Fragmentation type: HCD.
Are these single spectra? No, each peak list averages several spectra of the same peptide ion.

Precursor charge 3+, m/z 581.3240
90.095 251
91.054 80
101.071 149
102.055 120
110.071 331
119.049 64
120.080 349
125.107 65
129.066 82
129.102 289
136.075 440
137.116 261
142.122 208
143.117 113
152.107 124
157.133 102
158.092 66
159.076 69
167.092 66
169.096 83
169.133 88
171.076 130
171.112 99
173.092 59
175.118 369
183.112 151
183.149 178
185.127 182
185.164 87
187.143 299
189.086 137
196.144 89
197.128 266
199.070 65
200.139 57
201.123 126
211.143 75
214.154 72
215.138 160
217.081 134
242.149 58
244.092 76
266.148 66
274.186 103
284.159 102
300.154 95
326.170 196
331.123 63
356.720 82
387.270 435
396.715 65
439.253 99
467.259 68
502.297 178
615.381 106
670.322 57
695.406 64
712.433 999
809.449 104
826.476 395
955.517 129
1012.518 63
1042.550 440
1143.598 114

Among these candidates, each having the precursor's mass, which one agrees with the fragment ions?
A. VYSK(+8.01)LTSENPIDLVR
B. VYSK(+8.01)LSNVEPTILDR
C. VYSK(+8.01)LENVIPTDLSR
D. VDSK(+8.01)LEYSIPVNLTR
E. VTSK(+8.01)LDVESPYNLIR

A = VYSK(+8.01)LTSENPIDLVR. The number of matched b and y ions is 11 for A, 2 for B, 2 for C, 1 for D and 2 for E.

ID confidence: secure
Peak annotations:
y1 175.118
y2 274.186
y3 387.270
y4 502.297
y5 615.381
y6 712.433
y6 2+ 356.720
y7 826.476
y8 955.517
y9 1042.550
y10 1143.598
y1-NH3 158.092
y6-NH3 695.406
y7-NH3 809.449
b9-H2O 1012.518
internal-PID 326.170
internal-SEN 331.123
internal-PIDL 439.253
immonium E 102.055
immonium Y 136.075